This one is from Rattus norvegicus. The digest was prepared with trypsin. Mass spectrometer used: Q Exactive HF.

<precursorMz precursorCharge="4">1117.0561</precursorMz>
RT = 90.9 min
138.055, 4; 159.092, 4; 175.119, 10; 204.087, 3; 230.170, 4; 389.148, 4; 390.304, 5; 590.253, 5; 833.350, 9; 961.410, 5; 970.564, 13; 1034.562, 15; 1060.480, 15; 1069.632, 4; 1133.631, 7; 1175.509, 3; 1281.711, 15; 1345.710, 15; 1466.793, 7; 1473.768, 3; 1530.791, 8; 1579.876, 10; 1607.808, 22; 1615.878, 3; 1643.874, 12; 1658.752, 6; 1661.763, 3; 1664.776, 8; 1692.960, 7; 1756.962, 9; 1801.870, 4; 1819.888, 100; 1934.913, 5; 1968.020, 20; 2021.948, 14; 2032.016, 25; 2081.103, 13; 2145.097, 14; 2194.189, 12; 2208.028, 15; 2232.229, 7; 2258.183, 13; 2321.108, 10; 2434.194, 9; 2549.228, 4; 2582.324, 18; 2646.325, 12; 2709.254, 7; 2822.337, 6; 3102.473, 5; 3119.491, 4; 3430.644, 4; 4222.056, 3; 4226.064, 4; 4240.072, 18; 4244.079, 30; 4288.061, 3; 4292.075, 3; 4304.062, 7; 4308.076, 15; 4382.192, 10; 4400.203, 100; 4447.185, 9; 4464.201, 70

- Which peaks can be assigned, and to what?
  159.092 -> imm(W), 175.119 -> y1, 389.148 -> internal LC(cam)D, 390.304 -> a1, 590.253 -> y5, 833.350 -> y7, 961.410 -> y8, 970.564 -> b6-CH4SO, 1034.562 -> b6, 1060.480 -> y9, 1069.632 -> b7-CH4SO, 1133.631 -> b7, 1175.509 -> y10, 1281.711 -> b9-CH4SO, 1345.710 -> b9, 1466.793 -> b11-CH4SO, 1473.768 -> b10, 1530.791 -> b11, 1579.876 -> b12-CH4SO, 1607.808 -> y11, 1615.878 -> a12, 1643.874 -> b12, 1692.960 -> b13-CH4SO, 1756.962 -> b13, 1801.870 -> y13-H2O, 1819.888 -> y13, 1934.913 -> y14, 1968.020 -> b15-CH4SO, 2021.948 -> y15, 2032.016 -> b15, 2081.103 -> b16-CH4SO, 2145.097 -> b16, 2194.189 -> b17-CH4SO, 2208.028 -> y16, 2258.183 -> b17, 2321.108 -> y17, 2434.194 -> y18, 2549.228 -> y19, 2582.324 -> b20-CH4SO, 2646.325 -> b20, 2709.254 -> y20, 2822.337 -> y21, 3102.473 -> y24-H2O

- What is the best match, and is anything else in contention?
  (tmtpro)-IM(ox)RPTDVPDQGLLC(cam)DLLWSDPDK(tmtpro)DVQGWGENDR (confidence 99%)

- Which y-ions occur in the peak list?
  y1, y5, y7, y8, y9, y10, y11, y13, y14, y15, y16, y17, y18, y19, y20 and y21.

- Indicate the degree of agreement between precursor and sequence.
  The calculated m/z equals 1117.0567; accordingly, the error equals -0.5 ppm.

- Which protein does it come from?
  Serine/threonine-protein phosphatase PP1-alpha catalytic subunit (Ppp1ca, P62138), residues 189 to 221.